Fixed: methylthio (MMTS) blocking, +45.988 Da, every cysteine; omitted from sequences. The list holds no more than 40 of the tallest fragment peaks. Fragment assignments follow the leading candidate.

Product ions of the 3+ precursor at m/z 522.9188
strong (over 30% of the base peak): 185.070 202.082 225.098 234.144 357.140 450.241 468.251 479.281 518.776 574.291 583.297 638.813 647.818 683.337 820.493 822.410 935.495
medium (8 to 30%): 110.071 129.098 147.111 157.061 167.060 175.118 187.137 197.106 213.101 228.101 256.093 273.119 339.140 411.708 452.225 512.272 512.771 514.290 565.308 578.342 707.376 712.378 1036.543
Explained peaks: 175.118 (y(1) +R), 578.342 (y(4) +QFK), 822.410 (y(6) +DE), 411.708 (y(6)(2+)), 935.495 (y(7) +L), 468.251 (y(7)(2+)), 1036.543 (y(8) +T), 518.776 (y(8)(2+)), 583.297 (y(9)(2+) +E), 647.818 (y(10)(2+) +E), 683.337 (y(11)(2+) +A), 202.082 (b(2) +SN), 273.119 (b(3) +A), 574.291 (y(9)-H2O(2+)), 638.813 (y(10)-H2O(2+)), 256.093 (b(3)-NH3)
Potential peptides: {"SNAEETLDEQFKR": "99%"}
Modifications: none | Molecular formula: C65H103N19O26 | Mass error: +1.5 ppm | Backbone bonds with an ion: 8 of 12 | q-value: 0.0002 | Precursor neutral mass: 1565.735 Da | Residues the ladder does not order: S1-N2, D8-E9, Q10-K12
Looks chimeric with: SHNLLFVSK [z=2] - 147.111 (y(1)), 225.098 (b(2)), 234.144 (y(2)), 339.140 (b(3)), 452.225 (b(4)), 565.308 (b(5)), 712.378 (b(6)), 820.493 (y(7))

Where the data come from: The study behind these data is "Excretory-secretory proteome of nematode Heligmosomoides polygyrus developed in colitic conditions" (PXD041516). The specimen is from Heligmosomoides polygyrus bakeri. Conditions of this sample: material: excretory-secretory products; time: L4 stage (6 days post infection). Proteolysis: trypsin. The data come from LTQ Orbitrap Elite.